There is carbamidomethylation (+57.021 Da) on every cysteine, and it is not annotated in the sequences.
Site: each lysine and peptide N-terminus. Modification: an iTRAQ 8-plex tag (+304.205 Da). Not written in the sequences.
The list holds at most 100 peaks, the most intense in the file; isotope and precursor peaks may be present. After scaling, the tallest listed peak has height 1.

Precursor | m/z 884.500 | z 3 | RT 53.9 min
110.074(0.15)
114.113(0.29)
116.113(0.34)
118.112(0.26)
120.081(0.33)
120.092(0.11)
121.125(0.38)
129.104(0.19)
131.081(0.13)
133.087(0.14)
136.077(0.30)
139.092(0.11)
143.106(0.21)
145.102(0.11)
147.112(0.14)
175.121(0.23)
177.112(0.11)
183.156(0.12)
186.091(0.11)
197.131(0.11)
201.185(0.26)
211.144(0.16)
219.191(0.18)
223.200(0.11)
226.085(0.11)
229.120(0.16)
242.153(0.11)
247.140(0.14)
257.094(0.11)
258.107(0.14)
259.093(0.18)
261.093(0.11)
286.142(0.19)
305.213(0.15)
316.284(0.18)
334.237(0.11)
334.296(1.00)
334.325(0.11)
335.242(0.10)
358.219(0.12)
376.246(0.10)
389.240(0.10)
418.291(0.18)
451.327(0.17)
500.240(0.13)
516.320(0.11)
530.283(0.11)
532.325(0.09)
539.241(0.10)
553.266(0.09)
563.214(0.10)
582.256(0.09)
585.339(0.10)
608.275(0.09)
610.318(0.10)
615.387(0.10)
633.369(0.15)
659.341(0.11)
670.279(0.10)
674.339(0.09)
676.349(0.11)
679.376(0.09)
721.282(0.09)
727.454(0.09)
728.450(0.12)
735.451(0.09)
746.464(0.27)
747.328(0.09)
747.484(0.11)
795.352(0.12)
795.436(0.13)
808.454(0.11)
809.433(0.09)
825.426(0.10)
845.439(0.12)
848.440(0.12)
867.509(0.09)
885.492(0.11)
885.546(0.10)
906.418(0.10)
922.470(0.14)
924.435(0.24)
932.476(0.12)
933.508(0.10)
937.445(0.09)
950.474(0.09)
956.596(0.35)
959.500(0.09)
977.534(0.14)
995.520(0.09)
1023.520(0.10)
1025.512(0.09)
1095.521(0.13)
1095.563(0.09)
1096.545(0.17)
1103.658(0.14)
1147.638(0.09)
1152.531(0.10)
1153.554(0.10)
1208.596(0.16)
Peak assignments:
175.121	y1+ +R
659.341	y5+
845.439	y7+ +SV
932.476	y8+ +S
1095.563	y9+ +Y
1208.596	y10+ +L
848.440	y14++
418.291	b1+ +L
532.325	b2+ +N
633.369	b3+ +T
746.464	b4+ +I
956.596	b6+ +PL
1103.658	b7+ +F
615.387	b3-H2O+
728.450	b4-H2O+
136.077	Imm-Y
114.113	tag reporter
116.113	tag reporter
118.112	tag reporter
What it could be:
1) LNTIPLFVQLLYSSVENIQR - 0.90
Molecular formula: C115[13C]7H199N30[15N]O34
Calculated monoisotopic mass: 2650.5001 Da
Matched intensity: 24%
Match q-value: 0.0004
Taxon: Felis catus

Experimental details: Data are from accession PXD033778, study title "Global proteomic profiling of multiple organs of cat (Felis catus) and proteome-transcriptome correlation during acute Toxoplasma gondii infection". The biological source of the sample is Felis catus. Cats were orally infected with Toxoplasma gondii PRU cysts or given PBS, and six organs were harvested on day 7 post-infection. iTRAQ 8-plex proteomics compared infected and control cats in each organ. Conditions of this sample: time: 7 days post-infection. For digestion, trypsin was used. For these measurements the instrument was TripleTOF 5600.